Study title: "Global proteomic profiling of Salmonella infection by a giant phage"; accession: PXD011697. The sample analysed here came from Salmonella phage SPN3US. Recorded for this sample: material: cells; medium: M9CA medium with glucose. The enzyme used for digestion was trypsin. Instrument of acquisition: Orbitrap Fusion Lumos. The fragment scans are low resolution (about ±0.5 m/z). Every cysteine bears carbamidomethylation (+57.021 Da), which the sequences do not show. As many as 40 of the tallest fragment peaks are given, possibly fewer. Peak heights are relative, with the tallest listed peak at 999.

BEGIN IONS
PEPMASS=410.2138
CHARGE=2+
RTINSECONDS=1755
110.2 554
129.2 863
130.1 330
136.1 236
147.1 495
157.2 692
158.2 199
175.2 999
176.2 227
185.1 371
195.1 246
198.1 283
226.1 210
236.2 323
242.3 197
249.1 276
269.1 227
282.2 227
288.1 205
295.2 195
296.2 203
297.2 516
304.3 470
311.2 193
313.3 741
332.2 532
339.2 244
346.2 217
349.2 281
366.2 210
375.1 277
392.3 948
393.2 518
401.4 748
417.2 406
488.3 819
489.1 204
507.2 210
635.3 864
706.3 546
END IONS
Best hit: LAGASASDK [very strong, 99%]
Theoretical neutral mass: 818.4134 Da | Mass error: -0.4 ppm | Intensity explained: 38% | Stretches of unproven order: S5-A6, S7-D8
Annotation: 147.1 (y1); 349.2 (y3); 507.2 (y5); 635.3 (y7); 706.3 (y8); 185.1 (b2); 242.3 (b3); 313.3 (b4); 129.2 (y1-H2O); 295.2 (b4-H2O); 157.2 (a2); 401.4 (prec-H2O(2+))